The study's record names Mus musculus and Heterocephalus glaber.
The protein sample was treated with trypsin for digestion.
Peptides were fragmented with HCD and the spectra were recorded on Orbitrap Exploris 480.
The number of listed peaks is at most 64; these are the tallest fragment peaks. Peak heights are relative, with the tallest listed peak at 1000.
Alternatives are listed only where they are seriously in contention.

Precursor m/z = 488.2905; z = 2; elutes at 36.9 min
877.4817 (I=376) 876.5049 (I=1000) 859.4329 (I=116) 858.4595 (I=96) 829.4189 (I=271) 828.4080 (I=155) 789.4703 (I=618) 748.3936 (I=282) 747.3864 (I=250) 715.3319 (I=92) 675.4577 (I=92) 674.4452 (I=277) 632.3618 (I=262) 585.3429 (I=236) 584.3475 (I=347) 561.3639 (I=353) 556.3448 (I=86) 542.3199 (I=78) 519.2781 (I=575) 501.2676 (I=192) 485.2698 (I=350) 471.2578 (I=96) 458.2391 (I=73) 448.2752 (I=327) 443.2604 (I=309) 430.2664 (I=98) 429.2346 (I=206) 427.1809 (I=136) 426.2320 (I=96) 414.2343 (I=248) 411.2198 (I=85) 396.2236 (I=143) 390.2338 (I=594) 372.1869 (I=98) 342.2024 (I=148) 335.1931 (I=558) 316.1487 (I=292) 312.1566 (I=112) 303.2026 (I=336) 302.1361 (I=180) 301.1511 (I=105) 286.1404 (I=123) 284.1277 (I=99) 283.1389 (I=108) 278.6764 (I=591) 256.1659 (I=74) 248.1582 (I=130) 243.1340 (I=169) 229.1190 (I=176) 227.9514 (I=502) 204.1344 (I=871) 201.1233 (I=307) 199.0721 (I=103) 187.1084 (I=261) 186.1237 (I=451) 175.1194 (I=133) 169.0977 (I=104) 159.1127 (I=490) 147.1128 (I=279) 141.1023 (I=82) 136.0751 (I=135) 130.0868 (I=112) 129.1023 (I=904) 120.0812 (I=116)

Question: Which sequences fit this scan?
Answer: VSDLLLSTK, 99%

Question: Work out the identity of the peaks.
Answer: 147.11 y(1), 248.16 y(2), 335.19 y(3), 448.28 y(4), 561.36 y(5), 674.45 y(6), 789.47 y(7), 876.50 y(8), 187.11 b(2), 302.14 b(3), 129.10 y(1)-H2O, 130.09 y(1)-NH3, 430.27 y(4)-H2O, 169.10 b(2)-H2O, 284.13 b(3)-H2O, 159.11 a(2), 316.15 internal SDL, 342.20 internal DLL, 429.23 internal SDLL
Probable co-eluting peptide: LGKDAVEDLESVGK [z=3] - 204.13 y(2), 303.20 y(3), 390.23 y(4), 414.23 b(4), 485.27 b(5), 519.28 y(5), 632.36 y(6), 747.39 y(7), 828.41 b(8)